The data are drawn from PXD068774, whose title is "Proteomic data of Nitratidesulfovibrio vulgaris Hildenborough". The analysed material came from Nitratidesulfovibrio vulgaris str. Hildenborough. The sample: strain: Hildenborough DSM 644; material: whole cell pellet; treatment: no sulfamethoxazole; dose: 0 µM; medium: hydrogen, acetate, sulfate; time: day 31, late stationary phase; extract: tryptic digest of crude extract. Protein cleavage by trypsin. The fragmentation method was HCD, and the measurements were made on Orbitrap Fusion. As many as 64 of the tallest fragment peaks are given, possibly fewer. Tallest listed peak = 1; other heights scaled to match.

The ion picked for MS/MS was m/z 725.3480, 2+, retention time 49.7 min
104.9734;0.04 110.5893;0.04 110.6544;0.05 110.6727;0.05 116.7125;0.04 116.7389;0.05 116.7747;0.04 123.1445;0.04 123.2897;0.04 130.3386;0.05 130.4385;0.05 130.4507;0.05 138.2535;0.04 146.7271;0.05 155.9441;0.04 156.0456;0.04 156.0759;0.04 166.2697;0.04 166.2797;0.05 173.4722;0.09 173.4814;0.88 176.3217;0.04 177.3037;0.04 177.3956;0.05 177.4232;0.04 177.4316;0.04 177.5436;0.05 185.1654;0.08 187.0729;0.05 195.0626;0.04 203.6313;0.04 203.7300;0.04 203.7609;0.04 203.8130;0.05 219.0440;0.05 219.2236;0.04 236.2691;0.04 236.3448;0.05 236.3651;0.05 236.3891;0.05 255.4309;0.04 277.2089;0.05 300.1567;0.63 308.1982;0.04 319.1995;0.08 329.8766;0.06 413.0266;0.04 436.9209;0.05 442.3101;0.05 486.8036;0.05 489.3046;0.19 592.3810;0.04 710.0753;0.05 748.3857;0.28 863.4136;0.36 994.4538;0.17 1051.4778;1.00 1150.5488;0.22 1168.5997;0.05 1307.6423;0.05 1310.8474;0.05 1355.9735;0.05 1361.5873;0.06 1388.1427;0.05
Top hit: ADLVGMDGSDGLATK
ID confidence: 99%
Other possibilities: none in contention
Elemental formula: C59H100N16O24S | Intensity explained: 47% | Neutral mass: 1448.681 Da | Order not shown by the fragments: A1-D2, G8-D10, G11-L12, A13-K15
Peak identities: b2 (187.0729) | b3 (300.1567) | y3 (319.1995) | y5 (489.3046) | y8 (748.3857) | y9 (863.4136) | y10 (994.4538) | y11 (1051.4778) | y12 (1150.5488)